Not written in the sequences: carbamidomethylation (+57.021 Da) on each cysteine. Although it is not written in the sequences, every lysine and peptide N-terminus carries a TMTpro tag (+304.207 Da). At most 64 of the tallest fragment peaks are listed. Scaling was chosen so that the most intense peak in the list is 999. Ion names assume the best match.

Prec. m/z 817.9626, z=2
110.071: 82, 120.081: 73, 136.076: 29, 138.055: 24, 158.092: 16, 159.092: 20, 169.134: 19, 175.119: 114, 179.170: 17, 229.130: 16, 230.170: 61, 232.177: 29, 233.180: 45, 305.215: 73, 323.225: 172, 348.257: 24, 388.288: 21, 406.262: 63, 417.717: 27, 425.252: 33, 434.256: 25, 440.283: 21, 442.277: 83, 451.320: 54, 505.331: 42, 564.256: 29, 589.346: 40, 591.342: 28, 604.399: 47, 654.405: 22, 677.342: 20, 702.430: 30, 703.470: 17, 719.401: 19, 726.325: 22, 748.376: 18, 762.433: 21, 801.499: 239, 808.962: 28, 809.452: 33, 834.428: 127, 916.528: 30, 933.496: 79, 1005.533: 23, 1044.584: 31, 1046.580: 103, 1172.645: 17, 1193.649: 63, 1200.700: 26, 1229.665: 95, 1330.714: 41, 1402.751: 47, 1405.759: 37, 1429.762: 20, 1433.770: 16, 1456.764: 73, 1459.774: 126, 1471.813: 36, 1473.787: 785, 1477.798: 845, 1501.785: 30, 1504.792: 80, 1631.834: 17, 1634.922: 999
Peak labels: y1 = 175.119, y4 = 442.277, y5 = 589.346, y6 = 702.430, y7 = 801.499, y8 = 916.528, y9 = 1044.584, y10 = 1172.645, y11 = 1229.665, b1 = 406.262, b3 = 591.342, b4 = 719.401, b5 = 834.428, b6 = 933.496, b7 = 1046.580, b8 = 1193.649, y1-NH3 = 158.092, y2-NH3 = 229.130, y4-NH3 = 425.252, p-H2O++ = 808.962, p-NH3++ = 809.452, p = 1634.922, Imm-F = 120.081, tag ion = 305.215
Best match: TGQQDVLFPVAR, 0.99
Molecular formula: C67[13C]7H120N18[15N]2O21
Theoretical neutral mass: 1633.9112 Da
Precursor mass error: -0.4 ppm
Matched intensity: 44%
Cleavages seen: 9 of 11
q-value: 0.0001
Protein's organism: Rattus norvegicus

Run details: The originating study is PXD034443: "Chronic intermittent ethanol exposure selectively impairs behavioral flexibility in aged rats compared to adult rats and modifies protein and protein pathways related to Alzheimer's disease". Species of origin: Rattus norvegicus. Sample conditions: material: hippocampus; time: aged (70 weeks old at start); tmt mix: ethanol gavage and water gavage rats; fraction: 3. Proteolysis: trypsin. The measurements were made on Q Exactive HF.